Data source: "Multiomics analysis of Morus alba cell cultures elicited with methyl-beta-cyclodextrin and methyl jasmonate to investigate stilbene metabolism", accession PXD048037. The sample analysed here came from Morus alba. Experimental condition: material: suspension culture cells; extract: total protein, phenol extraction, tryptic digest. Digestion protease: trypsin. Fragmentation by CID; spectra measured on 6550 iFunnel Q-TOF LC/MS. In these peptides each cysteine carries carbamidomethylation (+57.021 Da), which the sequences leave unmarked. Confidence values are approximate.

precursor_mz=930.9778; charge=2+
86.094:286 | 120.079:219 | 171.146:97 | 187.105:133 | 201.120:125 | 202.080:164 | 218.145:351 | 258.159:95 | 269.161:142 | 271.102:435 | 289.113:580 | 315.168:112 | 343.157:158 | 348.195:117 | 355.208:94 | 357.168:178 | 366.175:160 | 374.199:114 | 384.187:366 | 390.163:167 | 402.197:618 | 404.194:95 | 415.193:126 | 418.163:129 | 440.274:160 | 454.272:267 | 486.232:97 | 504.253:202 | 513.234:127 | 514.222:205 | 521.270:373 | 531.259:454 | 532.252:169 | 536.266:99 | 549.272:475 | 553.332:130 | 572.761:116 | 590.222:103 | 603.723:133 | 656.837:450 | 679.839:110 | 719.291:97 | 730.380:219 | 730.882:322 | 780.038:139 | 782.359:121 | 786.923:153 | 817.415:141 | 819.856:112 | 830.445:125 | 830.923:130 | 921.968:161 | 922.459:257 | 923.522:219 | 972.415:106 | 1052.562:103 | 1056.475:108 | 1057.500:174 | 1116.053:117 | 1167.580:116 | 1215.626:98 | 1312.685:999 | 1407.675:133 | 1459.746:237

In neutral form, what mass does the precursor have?
Mass (neutral) 1859.941 Da, computed as (m/z − 1.00728) × 2.

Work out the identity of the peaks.
355.21 = y_3 +HAK; 454.27 = y_4 +V; 923.52 = y_8; 1052.56 = y_9 +E; 1215.63 = y_10 +Y; 1312.69 = y_11 +P; 656.84 = y_11^2+; 1459.75 = y_12 +F; 730.38 = y_12^2+; 786.92 = y_13^2+ +L; 830.45 = y_14^2+ +S; 202.08 = b_2 +SN; 289.11 = b_3 +S; 402.20 = b_4 +L; 549.27 = b_5 +F; 1407.68 = b_12; 201.12 = y_2-NH3; 271.10 = b_3-H2O; 384.19 = b_4-H2O; 531.26 = b_5-H2O; 374.20 = a_4; 521.27 = a_5; 921.97 = parent-H2O^2+; 922.46 = parent-NH3^2+; 390.16 = int. PYE; 86.09 = imm L/I; 120.08 = imm F; 730.88 = y_12^2+ isotope

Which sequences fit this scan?
1. SNSLFPYELQEVVHAK (0.99)

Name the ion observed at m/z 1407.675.
The peak at m/z 1407.675 is assigned to b_12, which represents the first 12 residues (SNSLFPYELQEV), charge 1+.

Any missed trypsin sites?
No site was missed.

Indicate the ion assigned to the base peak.
m/z 1312.685, ion y_11, the last 11 residues (PYELQEVVHAK), charge 1+.